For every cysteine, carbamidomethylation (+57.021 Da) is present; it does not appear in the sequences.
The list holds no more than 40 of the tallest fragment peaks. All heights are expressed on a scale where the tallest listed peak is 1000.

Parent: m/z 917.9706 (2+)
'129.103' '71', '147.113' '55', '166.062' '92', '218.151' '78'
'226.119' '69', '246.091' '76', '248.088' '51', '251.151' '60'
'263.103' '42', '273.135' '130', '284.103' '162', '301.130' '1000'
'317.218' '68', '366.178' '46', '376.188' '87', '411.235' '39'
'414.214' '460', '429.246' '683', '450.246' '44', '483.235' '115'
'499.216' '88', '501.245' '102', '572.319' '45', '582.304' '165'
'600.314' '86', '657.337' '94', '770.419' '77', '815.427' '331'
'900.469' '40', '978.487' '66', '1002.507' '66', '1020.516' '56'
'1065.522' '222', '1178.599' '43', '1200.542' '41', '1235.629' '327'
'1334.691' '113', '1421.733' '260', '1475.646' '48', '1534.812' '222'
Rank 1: YHLSVGISYPSAQDVAK [confident]
Molecular formula: C83H127N21O26
Theoretical neutral mass: 1833.9261 Da
Explained intensity: 74%
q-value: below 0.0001
Taxon: Paracoccus denitrificans
Residues whose order the peaks leave open: Y1-H2, P10-D14
Marked peaks: [(301.130, "b2"), (414.214, "b3"), (815.427, "y8"), (1235.629, "y12"), (1421.733, "y14"), (1534.812, "y15"), (1065.522, "y10"), (582.304, "b5-H2O"), (273.135, "a2"), (483.235, "b4-H2O"), (1334.691, "y13"), (501.245, "b4"), (657.337, "b6"), (499.216, "int(PSAQD)"), (600.314, "b5"), (218.151, "y2"), (770.419, "b7"), (129.103, "y1-H2O"), (317.218, "y3"), (978.487, "y9"), (1002.507, "b9-H2O"), (251.151, "int(HL)"), (1020.516, "b9"), (147.113, "y1"), (572.319, "a5"), (1178.599, "y11")]

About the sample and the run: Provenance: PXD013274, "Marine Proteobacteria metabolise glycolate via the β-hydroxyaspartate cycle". The sample under study is from Paracoccus denitrificans PD1222. The sample: strain: PD1222; material: cells; time: mid-exponential phase; extract: SDS lysate, tryptic peptides (SP3). The enzyme used for digestion was trypsin. The mass spectrometer used for acquisition was Q Exactive.